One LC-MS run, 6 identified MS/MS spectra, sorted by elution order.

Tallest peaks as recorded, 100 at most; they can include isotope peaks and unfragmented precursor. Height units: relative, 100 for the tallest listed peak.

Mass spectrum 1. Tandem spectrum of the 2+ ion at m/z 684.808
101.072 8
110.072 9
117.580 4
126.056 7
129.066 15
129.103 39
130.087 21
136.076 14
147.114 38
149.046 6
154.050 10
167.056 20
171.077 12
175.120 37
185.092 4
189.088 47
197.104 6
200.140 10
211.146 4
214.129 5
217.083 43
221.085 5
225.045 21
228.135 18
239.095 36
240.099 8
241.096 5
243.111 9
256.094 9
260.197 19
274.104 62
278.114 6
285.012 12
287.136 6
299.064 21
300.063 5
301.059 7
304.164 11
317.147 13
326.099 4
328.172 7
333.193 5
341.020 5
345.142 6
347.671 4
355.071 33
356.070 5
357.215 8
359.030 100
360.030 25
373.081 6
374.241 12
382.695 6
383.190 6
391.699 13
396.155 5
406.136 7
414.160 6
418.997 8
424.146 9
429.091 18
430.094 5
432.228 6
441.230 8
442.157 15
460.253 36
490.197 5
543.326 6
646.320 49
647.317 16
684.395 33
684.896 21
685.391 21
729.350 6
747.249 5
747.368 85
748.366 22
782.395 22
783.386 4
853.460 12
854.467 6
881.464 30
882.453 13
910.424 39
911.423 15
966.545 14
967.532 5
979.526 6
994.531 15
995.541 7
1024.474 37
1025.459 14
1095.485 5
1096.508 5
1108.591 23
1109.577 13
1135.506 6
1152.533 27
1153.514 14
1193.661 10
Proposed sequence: SEGANYTGEGVER - very high, 99%
Interpreted peaks:
- y_1 +R, 175.12
- y_2 +E, 304.16
- y_4 +GV, 460.25
- y_6 +GE, 646.32
- y_7 +T, 747.37
- y_8 +Y, 910.42
- y_9 +N, 1024.47
- y_11 +GA, 1152.53
- b_2 +SE, 217.08
- b_3 +G, 274.10
- b_4 +A, 345.14
- y_2-NH3, 287.14
- y_7-H2O, 729.35
- y_11-NH3, 1135.51
- b_3-H2O, 256.09
- b_5-NH3, 442.16
- a_2, 189.09
- a_4, 317.15
- int GAN, 243.11
- imm(Y), 136.08
- y_7 iso1, 748.37
- y_8 iso1, 911.42
Another precursor seems to contribute: GRNPQTGAVINIK, charge 2, m/z 684.39; its peaks: y_1 147.11, b_2 214.13, y_2 260.20, b_3 328.17, y_3 374.24, b_8 782.40, b_9 881.46, b_11 1108.59

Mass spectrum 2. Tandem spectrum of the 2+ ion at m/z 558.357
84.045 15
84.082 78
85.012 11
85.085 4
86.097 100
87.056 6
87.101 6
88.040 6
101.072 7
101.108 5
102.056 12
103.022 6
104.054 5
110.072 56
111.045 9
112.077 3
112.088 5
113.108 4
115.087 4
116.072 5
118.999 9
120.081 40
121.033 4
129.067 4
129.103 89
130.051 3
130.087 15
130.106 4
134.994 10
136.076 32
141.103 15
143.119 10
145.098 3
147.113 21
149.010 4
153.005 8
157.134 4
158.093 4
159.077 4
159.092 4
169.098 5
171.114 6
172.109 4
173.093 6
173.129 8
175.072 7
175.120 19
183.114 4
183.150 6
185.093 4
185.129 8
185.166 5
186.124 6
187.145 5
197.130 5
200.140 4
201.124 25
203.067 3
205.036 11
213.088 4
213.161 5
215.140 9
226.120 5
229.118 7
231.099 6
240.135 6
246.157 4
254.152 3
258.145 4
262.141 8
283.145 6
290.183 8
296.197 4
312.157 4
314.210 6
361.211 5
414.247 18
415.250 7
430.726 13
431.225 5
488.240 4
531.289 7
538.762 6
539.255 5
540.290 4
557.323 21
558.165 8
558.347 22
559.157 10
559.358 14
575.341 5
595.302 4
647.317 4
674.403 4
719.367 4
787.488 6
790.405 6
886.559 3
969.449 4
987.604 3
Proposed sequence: KTVIVTLVDK - very high, 99%
Interpreted peaks:
- y_1 +K, 147.11
- y_2 +D, 262.14
- y_3 +V, 361.21
- y_5 +TL, 575.34
- y_6 +V, 674.40
- y_7 +I, 787.49
- y_8 +V, 886.56
- y_9 +T, 987.60
- y_1-H2O, 129.10
- y_1-NH3, 130.09
- a_1, 101.11
- imm(K-NH3), 84.08
- imm(L/I), 86.10
- imm(D), 88.04
- imm(K-NH3) iso1, 85.09
- imm(L/I) iso1, 87.10
- y_1-H2O iso1, 130.11

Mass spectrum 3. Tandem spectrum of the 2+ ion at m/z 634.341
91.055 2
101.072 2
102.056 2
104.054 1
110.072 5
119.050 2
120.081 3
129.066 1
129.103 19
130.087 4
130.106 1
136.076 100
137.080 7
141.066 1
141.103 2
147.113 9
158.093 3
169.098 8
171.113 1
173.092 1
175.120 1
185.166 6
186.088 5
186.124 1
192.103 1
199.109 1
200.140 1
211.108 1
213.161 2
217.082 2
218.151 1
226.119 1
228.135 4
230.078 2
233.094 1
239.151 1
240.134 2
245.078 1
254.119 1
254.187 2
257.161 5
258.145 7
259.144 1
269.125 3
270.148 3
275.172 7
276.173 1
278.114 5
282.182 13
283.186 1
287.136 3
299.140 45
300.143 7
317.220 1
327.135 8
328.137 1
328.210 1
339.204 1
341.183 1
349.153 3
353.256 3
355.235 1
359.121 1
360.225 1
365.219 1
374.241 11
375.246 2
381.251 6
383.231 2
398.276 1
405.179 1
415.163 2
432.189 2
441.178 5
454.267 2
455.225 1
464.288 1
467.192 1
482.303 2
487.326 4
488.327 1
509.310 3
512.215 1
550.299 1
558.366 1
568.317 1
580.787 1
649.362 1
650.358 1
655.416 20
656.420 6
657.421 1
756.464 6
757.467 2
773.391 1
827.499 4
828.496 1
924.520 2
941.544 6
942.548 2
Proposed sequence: YYNATPAIVQK - very high, 99%
Interpreted peaks:
- y_1 +K, 147.11
- y_2 +Q, 275.17
- y_3 +V, 374.24
- y_4 +I, 487.33
- y_5 +A, 558.37
- y_6 +P, 655.42
- y_6²⁺, 328.21
- y_7 +T, 756.46
- y_8 +A, 827.50
- y_9 +N, 941.54
- b_2 +YY, 327.14
- b_3 +N, 441.18
- b_4 +A, 512.22
- y_1-H2O, 129.10
- y_1-NH3, 130.09
- y_2-H2O, 257.16
- y_2-NH3, 258.15
- y_9-NH3, 924.52
- a_2, 299.14
- int PA-CO, 141.10
- int NA-CO, 158.09
- int PA, 169.10
- int TP-CO, 171.11
- int AT, 173.09
- int IV-CO, 185.17
- int NA, 186.09
- int TP, 199.11
- int VQ-CO, 200.14
- int IV, 213.16
- int VQ, 228.14
- int NAT-H2O, 269.13
- int YN, 278.11
- int PAI, 282.18
- int NAT, 287.14
- int ATPA, 341.18
- int YNA, 349.15
- int PAIV, 381.25
- int TPAI, 383.23
- int PAIVQ, 509.31
- imm(Q), 101.07
- imm(Y), 136.08
- y_1-H2O iso1, 130.11
- imm(Y) iso1, 137.08
- y_2 iso1, 276.17
- int PAI iso1, 283.19
- a_2 iso1, 300.14
- b_2 iso1, 328.14
- y_3 iso1, 375.25
- y_4 iso1, 488.33
- y_6 iso1, 656.42
- y_6 iso2, 657.42
- y_7 iso1, 757.47
- y_8 iso1, 828.50
- y_9 iso1, 942.55

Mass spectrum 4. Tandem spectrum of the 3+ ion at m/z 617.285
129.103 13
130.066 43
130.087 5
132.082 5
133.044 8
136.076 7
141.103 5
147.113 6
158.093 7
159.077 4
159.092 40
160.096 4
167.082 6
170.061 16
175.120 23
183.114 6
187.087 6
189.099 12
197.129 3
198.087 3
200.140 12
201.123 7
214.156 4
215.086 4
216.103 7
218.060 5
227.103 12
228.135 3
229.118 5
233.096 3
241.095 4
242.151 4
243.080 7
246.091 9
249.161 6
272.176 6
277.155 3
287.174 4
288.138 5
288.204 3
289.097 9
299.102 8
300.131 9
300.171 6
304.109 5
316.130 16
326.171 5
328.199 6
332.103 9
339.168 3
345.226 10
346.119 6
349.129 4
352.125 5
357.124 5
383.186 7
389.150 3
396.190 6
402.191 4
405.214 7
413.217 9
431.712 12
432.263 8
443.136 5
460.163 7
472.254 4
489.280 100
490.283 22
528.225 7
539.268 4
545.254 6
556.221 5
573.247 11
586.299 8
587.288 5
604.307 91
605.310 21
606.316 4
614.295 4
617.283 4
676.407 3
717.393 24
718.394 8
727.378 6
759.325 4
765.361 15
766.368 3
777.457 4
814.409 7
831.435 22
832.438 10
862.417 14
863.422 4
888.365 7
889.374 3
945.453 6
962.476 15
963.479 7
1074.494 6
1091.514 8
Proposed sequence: GGGC(cam)QIWEMNIDGSGLR - very high, 99%
Interpreted peaks:
- y_1 +R, 175.12
- y_2 +L, 288.20
- y_3 +G, 345.23
- y_4 +S, 432.26
- y_5 +G, 489.28
- y_6 +D, 604.31
- y_7 +I, 717.39
- y_8 +N, 831.44
- y_9 +M, 962.48
- y_10 +E, 1091.51
- b_4, 332.10
- b_5 +Q, 460.16
- b_6 +I, 573.25
- b_7 +W, 759.33
- b_8 +E, 888.37
- y_1-NH3, 158.09
- y_3-NH3, 328.20
- y_5-NH3, 472.25
- y_6-H2O, 586.30
- y_8-NH3, 814.41
- y_9-NH3, 945.45
- y_10-NH3, 1074.49
- b_5-NH3, 443.14
- b_6-NH3, 556.22
- a_4, 304.11
- a_6, 545.25
- parent³⁺, 617.28
- int NI-CO, 200.14
- int ID-CO, 201.12
- int QI-CO, 214.16
- int GC(cam), 218.06
- int NI, 228.14
- int ID, 229.12
- int QI, 242.15
- int MN, 246.09
- int IW-CO, 272.18
- int WE-CO, 288.14
- int C(cam)Q, 289.10
- int IW, 300.17
- int WE, 316.13
- int GC(cam)Q, 346.12
- imm(C(cam)), 133.04
- imm(W), 159.09
- imm(W) iso1, 160.10
- y_5 iso1, 490.28
- y_6 iso1, 605.31
- y_6 iso2, 606.32
- y_7 iso1, 718.39
- y_8 iso1, 832.44
- b_8 iso1, 889.37
- y_9 iso1, 963.48

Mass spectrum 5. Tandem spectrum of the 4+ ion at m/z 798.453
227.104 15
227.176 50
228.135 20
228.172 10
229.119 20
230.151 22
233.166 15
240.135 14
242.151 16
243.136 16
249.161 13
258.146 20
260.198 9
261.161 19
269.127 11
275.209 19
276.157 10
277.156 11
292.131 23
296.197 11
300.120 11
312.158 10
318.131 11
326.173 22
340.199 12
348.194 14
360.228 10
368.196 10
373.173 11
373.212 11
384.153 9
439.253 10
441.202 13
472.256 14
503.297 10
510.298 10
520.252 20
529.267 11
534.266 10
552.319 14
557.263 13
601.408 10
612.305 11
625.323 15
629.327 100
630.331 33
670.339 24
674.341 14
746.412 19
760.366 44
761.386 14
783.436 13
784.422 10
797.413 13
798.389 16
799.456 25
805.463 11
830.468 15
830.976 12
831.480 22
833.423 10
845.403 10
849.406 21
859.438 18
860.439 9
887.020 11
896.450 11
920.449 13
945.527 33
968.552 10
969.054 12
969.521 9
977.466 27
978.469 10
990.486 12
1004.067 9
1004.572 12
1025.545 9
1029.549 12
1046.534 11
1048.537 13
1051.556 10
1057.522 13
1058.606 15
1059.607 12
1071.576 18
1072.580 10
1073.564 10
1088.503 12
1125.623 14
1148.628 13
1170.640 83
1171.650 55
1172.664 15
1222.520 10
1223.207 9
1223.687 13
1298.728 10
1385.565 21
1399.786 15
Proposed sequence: LIFGSIDPVEIAYLFLTKPEIDDNIVKK - very high, 99%
Interpreted peaks:
- y_2 +KK, 275.21
- y_5 +NIV, 601.41
- y_10, 1170.64
- y_11 +K, 1298.73
- y_12 +T, 1399.79
- y_14²⁺ +FL, 830.47
- y_15²⁺ +L, 887.02
- y_16²⁺ +Y, 968.55
- y_17²⁺ +A, 1004.07
- y_20³⁺ +VEI, 783.44
- y_21²⁺ +P, 1223.21
- b_2 +LI, 227.18
- b_7, 746.41
- b_10 +PVE, 1071.58
- int GSI-H2O, 240.14
- int GSI, 258.15
- int FGS, 292.13
- int DPV, 312.16
- int IDP, 326.17
- int IAY, 348.19
- int GSID, 373.17
- int DPVE, 441.20
- int PVEIA, 510.30
- y_14²⁺ iso1, 830.98
- y_14²⁺ iso2, 831.48
- y_16²⁺ iso1, 969.05
- y_17²⁺ iso1, 1004.57
- b_10 iso1, 1072.58
- y_10 iso1, 1171.65

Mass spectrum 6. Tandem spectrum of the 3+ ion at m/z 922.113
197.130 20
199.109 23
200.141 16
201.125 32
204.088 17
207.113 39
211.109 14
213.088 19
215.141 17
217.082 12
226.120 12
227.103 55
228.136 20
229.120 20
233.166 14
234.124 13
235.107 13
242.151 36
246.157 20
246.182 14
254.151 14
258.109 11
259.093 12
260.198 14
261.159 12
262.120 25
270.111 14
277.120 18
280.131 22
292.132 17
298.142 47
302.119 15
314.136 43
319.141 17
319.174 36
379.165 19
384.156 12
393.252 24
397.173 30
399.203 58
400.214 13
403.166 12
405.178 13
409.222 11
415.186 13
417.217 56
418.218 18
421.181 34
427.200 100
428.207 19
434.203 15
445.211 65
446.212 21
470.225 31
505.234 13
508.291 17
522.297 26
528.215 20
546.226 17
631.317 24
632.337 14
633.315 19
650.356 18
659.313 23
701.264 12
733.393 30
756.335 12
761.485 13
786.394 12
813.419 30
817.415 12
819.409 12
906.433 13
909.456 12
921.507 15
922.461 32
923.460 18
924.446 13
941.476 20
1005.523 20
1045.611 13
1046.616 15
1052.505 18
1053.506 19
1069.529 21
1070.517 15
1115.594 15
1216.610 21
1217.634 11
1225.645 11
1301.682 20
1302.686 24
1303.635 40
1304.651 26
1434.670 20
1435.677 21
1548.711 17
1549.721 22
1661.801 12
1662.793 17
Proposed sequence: (pyro)-QVSFIPESTMLNMSFQQYQEFVK - very high, 99%
Interpreted peaks:
- y_2 +VK, 246.18
- y_3 +F, 393.25
- y_3²⁺, 197.13
- y_4 +E, 522.30
- y_5 +Q, 650.36
- y_6 +Y, 813.42
- y_7 +Q, 941.48
- y_8 +Q, 1069.53
- y_10 +SF, 1303.64
- y_11 +M, 1434.67
- y_13 +LN, 1661.80
- b_2 +(pyro)-QV, 211.11
- b_3 +S, 298.14
- b_4 +F, 445.21
- b_11, 1216.61
- b_14 +NMS, 1548.71
- y_5-H2O, 632.34
- y_7-NH3, 924.45
- y_8-NH3, 1052.51
- b_3-H2O, 280.13
- b_4-H2O, 427.20
- a_4, 417.22
- int PES, 314.14
- int QEF, 405.18
- int PEST, 415.19
- int LNMS, 446.21
- int PESTM, 546.23
- int PESTML, 659.31
- a_4 iso1, 418.22
- b_4-H2O iso1, 428.21
- y_8-NH3 iso1, 1053.51
- y_11 iso1, 1435.68
- b_14 iso1, 1549.72
- y_13 iso1, 1662.79

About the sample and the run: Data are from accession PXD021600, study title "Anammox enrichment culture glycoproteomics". Species listed for the study: Candidatus Kuenenia stuttgartensis and Candidatus Brocadia sapporoensis. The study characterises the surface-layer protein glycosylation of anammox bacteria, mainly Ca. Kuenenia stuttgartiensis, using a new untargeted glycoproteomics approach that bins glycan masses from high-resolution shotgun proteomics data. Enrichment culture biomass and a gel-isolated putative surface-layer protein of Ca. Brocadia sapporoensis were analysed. Sample conditions: material: enrichment culture biomass. Proteins were proteolysed with trypsin. The peptide ions were fragmented by HCD; the mass spectrometer was Q Exactive.